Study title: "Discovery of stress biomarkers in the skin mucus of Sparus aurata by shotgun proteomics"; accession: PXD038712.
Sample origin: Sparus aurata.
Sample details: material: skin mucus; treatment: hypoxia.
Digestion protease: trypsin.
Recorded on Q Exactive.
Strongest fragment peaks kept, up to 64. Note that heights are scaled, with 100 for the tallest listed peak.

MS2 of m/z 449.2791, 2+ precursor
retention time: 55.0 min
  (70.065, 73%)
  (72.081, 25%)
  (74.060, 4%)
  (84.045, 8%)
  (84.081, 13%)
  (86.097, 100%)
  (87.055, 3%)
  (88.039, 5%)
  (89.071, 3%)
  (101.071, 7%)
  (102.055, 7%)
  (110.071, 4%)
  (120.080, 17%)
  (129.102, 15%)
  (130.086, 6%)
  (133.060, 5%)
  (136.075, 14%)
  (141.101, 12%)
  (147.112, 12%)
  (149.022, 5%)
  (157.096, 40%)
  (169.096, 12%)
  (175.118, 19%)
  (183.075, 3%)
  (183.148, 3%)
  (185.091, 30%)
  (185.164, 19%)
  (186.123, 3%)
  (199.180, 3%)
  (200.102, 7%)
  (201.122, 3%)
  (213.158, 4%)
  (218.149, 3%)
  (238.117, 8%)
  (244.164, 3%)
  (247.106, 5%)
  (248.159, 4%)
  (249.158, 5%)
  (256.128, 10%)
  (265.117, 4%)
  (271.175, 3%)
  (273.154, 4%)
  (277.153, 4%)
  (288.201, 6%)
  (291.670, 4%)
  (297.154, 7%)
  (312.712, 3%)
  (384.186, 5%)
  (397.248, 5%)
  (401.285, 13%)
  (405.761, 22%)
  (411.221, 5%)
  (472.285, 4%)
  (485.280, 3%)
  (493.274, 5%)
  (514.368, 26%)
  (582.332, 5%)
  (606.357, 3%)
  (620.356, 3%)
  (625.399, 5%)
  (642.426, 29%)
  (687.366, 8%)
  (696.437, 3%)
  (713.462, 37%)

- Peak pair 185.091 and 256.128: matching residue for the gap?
  The residue mass of alanine (A) is 71.037, which matches the gap of 71.037.

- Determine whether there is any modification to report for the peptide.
  Negative.

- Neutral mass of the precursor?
  896.544 Da, the result of (m/z minus 1.00728) times 2.

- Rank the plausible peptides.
  SPAQIILR
Confidence in the match: 0.99

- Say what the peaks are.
  70.065 -> imm(P) | 84.045 -> imm(Q-NH3) | 86.097 -> imm(L/I) | 101.071 -> imm(Q) | 141.101 -> int PA-CO | 157.096 -> a2 | 169.096 -> int PA | 175.118 -> y1 | 185.091 -> b2 | 200.102 -> int AQ | 238.117 -> b3-H2O | 256.128 -> b3 | 271.175 -> y2-NH3 | 288.201 -> y2 | 297.154 -> int PAQ | 384.186 -> b4 | 397.248 -> y7-NH3^2+ | 401.285 -> y3 | 405.761 -> y7^2+ | 514.368 -> y4 | 625.399 -> y5-NH3 | 642.426 -> y5 | 696.437 -> y6-NH3 | 713.462 -> y6

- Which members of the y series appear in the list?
  y1, y2, y3, y4, y5, y6 and y7.

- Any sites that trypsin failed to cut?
  Missed sites: 0.

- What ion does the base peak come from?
  m/z 86.097, ion imm(L/I), the immonium ion of leucine or isoleucine.

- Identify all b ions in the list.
  b2, b3 and b4.